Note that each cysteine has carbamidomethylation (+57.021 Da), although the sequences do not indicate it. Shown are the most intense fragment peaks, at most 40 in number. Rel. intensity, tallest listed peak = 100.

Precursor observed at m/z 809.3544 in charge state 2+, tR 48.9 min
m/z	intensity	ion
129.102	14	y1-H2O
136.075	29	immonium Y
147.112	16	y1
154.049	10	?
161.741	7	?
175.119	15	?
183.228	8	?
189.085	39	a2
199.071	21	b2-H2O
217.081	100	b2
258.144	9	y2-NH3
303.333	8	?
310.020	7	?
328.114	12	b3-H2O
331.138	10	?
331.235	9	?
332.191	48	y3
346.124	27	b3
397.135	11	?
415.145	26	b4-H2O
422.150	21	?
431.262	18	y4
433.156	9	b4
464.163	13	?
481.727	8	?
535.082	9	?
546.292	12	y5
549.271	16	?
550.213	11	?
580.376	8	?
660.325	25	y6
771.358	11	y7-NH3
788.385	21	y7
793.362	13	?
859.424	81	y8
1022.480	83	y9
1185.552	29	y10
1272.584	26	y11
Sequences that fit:
* SEESYYAQNDVGQK (confidence 0.99)
Modified residues: none
Formula: C68H100N18O28
Backbone bonds with an ion: 11 of 13
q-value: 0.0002
Stretches of unproven order: S1-E2, G12-Q13

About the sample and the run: The digesting enzyme was trypsin. Peptides were fragmented with HCD.